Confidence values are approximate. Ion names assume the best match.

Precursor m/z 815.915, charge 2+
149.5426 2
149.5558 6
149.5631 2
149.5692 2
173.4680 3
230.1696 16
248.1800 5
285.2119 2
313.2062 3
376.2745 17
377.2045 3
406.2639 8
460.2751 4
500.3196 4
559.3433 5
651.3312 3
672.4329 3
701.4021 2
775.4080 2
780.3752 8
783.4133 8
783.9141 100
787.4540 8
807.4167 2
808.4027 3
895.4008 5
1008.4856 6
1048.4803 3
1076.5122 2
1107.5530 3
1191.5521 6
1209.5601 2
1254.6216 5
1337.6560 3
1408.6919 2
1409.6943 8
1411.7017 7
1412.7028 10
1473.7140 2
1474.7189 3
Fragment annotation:
y1: 376.2745
y3: 651.3312
y4: 780.3752
y5: 895.4008
y6: 1008.4856
y7: 1107.5530
y8: 1254.6216
b1: 377.2045
b2-CH4SO: 460.2751
b3-CH4SO: 559.3433
b5-CH4SO: 787.4540
b8-CH4SO: 1191.5521
p-CH4SO++: 783.9141
cleaved tag: 230.1696
Candidate: [+229.1629]-M[+15.9949]FVLDEC[+57.0215]DK[+229.1629] [near certain, 99%]
Elemental formula: C65[13C]8H117N13[15N]2O22S2 | Calculated monoisotopic mass: 1629.8148 Da | Explained intensity: 66% | Bonds covered: 7 of 8 | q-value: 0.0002 | Species: Chaetomium thermophilum | Observed mass: 1629.815 Da

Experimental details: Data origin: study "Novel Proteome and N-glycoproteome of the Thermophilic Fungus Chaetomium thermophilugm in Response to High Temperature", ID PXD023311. Source species: Thermochaetoides thermophila. Conditions of this sample: strain: CGMCC 3.17990; material: mycelium; medium: CCM medium; time: 3 days growth; temperature: 30, 50 and 55 °C mixed in one TMT set; fraction: 9. The digest was prepared with trypsin. Spectra were acquired by HCD fragmentation; the instrument was Q Exactive Plus.